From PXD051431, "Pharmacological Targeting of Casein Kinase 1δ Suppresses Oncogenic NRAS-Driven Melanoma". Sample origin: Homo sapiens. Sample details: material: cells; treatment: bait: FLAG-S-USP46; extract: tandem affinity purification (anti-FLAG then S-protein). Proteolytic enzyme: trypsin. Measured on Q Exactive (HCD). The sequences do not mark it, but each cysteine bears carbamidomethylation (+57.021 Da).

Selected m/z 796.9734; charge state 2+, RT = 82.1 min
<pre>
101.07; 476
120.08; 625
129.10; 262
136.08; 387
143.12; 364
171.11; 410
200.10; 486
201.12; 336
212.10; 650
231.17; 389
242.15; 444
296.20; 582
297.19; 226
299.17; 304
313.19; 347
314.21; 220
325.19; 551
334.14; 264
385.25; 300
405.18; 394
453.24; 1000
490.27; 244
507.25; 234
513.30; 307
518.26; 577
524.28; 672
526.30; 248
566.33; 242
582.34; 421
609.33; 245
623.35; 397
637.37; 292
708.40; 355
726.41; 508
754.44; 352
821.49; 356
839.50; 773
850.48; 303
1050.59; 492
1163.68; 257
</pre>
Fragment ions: imm. Q (101.07); b2 (201.12); y2 (231.17); b3-H2O (296.20); int(QAV) (299.17); int(IAQ) (313.19); b3 (314.21); int(LPN) (325.19); b4 (385.25); int(PNIQ) (453.24); b5 (513.30); int(PNIQA) (524.28); b7-H2O (609.33); int(PNIQAV) (623.35); b8-H2O (708.40); b8 (726.41); y7 (754.44); b9-H2O (821.49); b9 (839.50); b11 (1050.59); b12 (1163.68)
Peptide matches:
1. VTIAQGGVLPNIQAVL: 99%
Elemental formula: C72H125N19O21
Monoisotopic mass: 1591.9297 Da
Precursor error: +1.6 ppm
Explained intensity: 57%
Backbone bonds with an ion: 9 of 15
Neutral mass: 1591.932 Da
Order not fixed by the main ion series: V1-T2, G6-V8, P10-N11, Q13-A14, V15-L16